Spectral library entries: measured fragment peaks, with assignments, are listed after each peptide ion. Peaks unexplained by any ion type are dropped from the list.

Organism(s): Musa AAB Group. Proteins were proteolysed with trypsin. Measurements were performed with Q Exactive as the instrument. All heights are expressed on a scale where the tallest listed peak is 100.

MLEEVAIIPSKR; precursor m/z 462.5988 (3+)
102.05	15	imm(E)
104.05	40	imm(M)
175.12	37	y1
217.14	57	a2
244.15	8	y4^2
245.13	15	b2
340.15	8	int EEV-H2O
358.16	6	int EEV
487.30	100	y4
600.38	27	y5
713.46	18	y6
784.50	18	y7
883.57	6	y8
Estimated probability: 99%

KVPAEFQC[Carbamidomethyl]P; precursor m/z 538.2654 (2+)
116.07	100	y1
117.07	4	y1+i
120.08	23	imm(F)
133.04	37	imm(C(cam))
525.30	10	b5
672.37	5	b6
733.30	8	y6-H2O
800.43	8	b7
848.36	4	y7
960.46	7	b8
Estimated probability: 99%

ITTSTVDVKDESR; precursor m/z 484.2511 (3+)
102.06	17	imm(E)
175.12	39	y1
187.14	100	a2
197.13	17	b2-H2O
215.14	38	b2
262.15	37	y2
317.66	13	y5^2
367.20	37	y6^2
391.19	18	y3
424.71	12	y7^2
474.24	14	y8^2
506.22	37	y4
524.77	22	y9^2
568.28	31	y10^2
618.81	87	y11^2
634.31	34	y5
669.33	46	y12^2
733.38	35	y6
848.41	53	y7
947.48	22	y8
1048.52	13	y9
Estimated probability: 99%